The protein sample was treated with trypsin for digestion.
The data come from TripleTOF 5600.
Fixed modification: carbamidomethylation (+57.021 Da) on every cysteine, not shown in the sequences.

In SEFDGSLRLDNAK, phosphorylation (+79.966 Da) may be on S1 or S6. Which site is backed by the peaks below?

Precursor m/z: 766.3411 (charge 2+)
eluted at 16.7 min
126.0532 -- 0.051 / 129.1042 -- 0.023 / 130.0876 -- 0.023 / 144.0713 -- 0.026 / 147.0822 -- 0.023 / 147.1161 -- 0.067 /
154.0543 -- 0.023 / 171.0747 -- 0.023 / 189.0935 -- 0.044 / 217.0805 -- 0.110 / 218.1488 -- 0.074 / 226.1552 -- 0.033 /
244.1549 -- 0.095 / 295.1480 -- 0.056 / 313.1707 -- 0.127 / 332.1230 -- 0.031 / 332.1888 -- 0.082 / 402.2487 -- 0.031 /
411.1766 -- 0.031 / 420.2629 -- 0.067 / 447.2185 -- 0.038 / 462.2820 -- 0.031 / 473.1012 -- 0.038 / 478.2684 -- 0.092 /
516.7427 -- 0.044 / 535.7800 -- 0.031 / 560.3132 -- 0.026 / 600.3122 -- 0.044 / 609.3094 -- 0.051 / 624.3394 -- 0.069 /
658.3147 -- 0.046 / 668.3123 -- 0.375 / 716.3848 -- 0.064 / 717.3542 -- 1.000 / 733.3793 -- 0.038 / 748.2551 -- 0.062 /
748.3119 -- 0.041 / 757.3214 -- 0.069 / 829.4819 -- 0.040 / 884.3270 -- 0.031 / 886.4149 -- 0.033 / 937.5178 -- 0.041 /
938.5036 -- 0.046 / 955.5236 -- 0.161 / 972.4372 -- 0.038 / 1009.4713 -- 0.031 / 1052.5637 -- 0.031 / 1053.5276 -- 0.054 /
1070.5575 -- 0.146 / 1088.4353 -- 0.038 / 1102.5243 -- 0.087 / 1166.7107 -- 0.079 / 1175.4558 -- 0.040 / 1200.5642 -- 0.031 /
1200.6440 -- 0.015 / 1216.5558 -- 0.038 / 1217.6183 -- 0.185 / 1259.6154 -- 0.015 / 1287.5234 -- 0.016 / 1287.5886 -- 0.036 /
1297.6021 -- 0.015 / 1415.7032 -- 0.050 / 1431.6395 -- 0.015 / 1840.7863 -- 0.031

Evidence: b2 at 217.0805, y11(2+) at 658.3147 and y9 at 1053.5276. Fits S6. Does not fit S1. The modification lies on S6, hence SEFDGS(ph)LRLDNAK.

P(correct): 99%
Ions assigned:
130.0876 → y1-NH3
217.0805 → b2
218.1488 → y2
332.1888 → y3
447.2185 → y4
478.2684 → y9-H3PO4(2+)
535.7800 → y10-H3PO4(2+)
560.3132 → y5
609.3094 → y11-H3PO4(2+)
658.3147 → y11(2+)
717.3542 → prec-H3PO4(2+)
829.4819 → y7
955.5236 → y9-H3PO4
1053.5276 → y9
1070.5575 → y10-H3PO4
1102.5243 → b10-H3PO4
1216.5558 → b11-H3PO4
1217.6183 → y11-H3PO4
1287.5886 → b12-H3PO4
1297.6021 → y11-H2O